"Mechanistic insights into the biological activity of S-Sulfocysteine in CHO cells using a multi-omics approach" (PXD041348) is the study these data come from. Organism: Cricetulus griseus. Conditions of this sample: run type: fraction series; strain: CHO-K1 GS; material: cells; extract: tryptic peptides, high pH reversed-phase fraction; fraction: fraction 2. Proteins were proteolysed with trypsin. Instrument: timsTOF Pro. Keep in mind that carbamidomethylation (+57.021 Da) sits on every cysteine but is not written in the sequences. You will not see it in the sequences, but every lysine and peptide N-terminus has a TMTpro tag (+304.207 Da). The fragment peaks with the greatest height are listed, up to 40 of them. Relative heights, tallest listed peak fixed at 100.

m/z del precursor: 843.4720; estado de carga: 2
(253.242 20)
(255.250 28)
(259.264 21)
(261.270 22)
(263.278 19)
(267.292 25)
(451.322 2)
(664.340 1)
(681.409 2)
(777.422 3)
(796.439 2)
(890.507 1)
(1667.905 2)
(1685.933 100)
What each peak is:
m/z 451.322: y1 +K
m/z 681.409: y3 +ET
m/z 796.439: y4 +D
m/z 664.340: b3 +CQA
m/z 777.422: b4 +I
m/z 890.507: b5 +L
m/z 1685.933: precursor
Leading candidate: CQAILDETK - 0.90
Modified residues: only the fixed ones | Formula: C60[13C]14H126N14[15N]4O23S | Calculated mass: 1684.9315 Da | Matched intensity: 45% | Bonds covered: 5 of 8 | From protein: Annexin (Anxa1, G3I5L3) | Position in protein: 324-332 | Precursor neutral mass: 1684.929 Da | Order taken from the database: C1-A3, E7-T8